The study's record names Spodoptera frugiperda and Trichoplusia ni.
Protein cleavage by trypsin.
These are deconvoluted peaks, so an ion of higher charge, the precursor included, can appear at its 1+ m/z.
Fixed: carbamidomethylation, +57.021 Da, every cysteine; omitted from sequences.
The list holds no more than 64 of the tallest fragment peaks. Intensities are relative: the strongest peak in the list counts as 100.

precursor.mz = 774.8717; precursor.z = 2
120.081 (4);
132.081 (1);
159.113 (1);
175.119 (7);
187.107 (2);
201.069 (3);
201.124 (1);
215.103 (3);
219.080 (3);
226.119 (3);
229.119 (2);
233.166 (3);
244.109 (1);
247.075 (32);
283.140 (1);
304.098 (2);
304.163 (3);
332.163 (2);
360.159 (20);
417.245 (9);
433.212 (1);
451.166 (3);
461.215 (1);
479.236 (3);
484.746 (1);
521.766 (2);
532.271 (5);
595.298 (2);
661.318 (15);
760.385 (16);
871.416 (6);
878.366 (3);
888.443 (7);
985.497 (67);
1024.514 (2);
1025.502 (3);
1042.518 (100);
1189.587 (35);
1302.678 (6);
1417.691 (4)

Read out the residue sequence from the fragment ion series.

Charge 2+ and m/z 774.8717 put the neutral mass of the precursor at 1547.729 Da.

y series, read from the C-terminus, beginning at water plus a proton (19.018):
y1 175.119: +156.101 = R
y2 304.163: +129.044 = E
y3 417.245: +113.082 = L/I
y4 532.271: +115.026 = D
y5 661.318: +129.047 = E
y6 760.385: +99.067 = V
y8 985.497: +225.112 = a gap (could be P + Q, in either order)
y9 1042.518: +57.021 = G
y10 1189.587: +147.069 = F
y11 1302.678: +113.091 = L/I
y12 1417.691: +115.013 = D
From the end of the y ladder to the whole peptide (MH+): 131.05 = M

b series from the N-terminal end, starting value H+ (1.007):
b2 247.075: +246.068 = a gap (could be D + M, in either order)
b3 360.159: +113.084 = L/I

That gives MDLFG(225.112 Da)VEDLER; these steps do not settle the rest. L is written for L/I.

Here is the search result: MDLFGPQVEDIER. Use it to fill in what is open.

PQ accounts for the 225.112 gap (calc. 225.111).
The peptide's calculated mass is 1547.729 Da.

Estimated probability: 0.99
Interpreted peaks: 120.081 = imm(F) | 175.119 = y1 | 201.124 = int(DL-CO) | 219.080 = a2 | 226.119 = int(PQ) | 229.119 = int(DL) | 247.075 = b2 | 283.140 = int(GPQ) | 304.163 = y2 | 332.163 = a3 | 360.159 = b3 | 417.245 = y3 | 433.212 = int(DLFG) | 521.766 = y9^2 | 532.271 = y4 | 595.298 = y10^2 | 661.318 = y5 | 760.385 = y6 | 985.497 = y8 | 1024.514 = y9-H2O | 1025.502 = y9-NH3 | 1042.518 = y9 | 1189.587 = y10 | 1302.678 = y11 | 1417.691 = y12